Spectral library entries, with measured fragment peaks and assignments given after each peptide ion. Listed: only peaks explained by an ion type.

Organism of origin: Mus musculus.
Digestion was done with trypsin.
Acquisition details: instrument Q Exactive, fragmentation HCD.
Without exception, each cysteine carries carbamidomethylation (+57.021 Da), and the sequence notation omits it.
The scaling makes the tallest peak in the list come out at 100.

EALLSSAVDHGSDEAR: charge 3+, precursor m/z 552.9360
(158.093 | 3) (y1-NH3),
(173.092 | 20) (a2),
(175.120 | 12) (y1),
(183.077 | 11) (b2-H2O),
(201.087 | 26) (b2),
(201.124 | 4) (int LS),
(228.099 | 12) (int SSA-H2O),
(246.108 | 4) (int SSA),
(246.157 | 20) (y2),
(253.094 | 3) (int DH),
(296.161 | 8) (b3-H2O),
(314.172 | 11) (b3),
(345.178 | 3) (int SSAV),
(375.201 | 14) (y3),
(386.173 | 19) (y7^2),
(443.687 | 13) (y8^2),
(490.226 | 3) (y4),
(493.224 | 12) (y9^2),
(528.735 | 13) (y10^2),
(563.256 | 5) (y11-H2O^2),
(572.258 | 36) (y11^2),
(577.257 | 5) (y5),
(606.768 | 11) (y12-H2O^2),
(607.262 | 4) (y12-NH3^2),
(615.772 | 100) (y12^2),
(634.279 | 48) (y6),
(663.312 | 3) (y13-H2O^2),
(672.313 | 30) (y13^2),
(728.855 | 7) (y14^2),
(771.339 | 35) (y7),
(886.368 | 35) (y8),
(1056.470 | 8) (y10),
(1230.538 | 7) (y12)
Confidence: 0.99

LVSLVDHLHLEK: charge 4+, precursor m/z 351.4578
(110.072 | 16) (Imm-H),
(129.103 | 20) (y1-H2O),
(130.087 | 23) (y1-NH3),
(147.113 | 20) (y1),
(159.114 | 5) (int VS-CO),
(173.129 | 100) (int SL-CO),
(185.165 | 59) (a2),
(187.109 | 4) (int VS),
(201.124 | 20) (int SL),
(213.160 | 7) (b2),
(251.151 | 17) (int HL),
(253.095 | 4) (int DH),
(258.145 | 15) (y2-H2O),
(276.155 | 6) (y2),
(388.724 | 23) (y6^2),
(389.239 | 6) (y3),
(437.237 | 4) (y7-H2O^2),
(437.729 | 4) (y7-NH3^2),
(446.239 | 17) (y7^2),
(495.772 | 37) (y8^2),
(503.238 | 5) (int DHLH),
(526.300 | 16) (y4),
(552.316 | 8) (y9^2),
(586.823 | 4) (y10-H2O^2),
(595.832 | 16) (y10^2),
(639.378 | 12) (y5),
(776.444 | 8) (y6),
(891.471 | 6) (y7),
(990.530 | 5) (y8)
Confidence: 0.99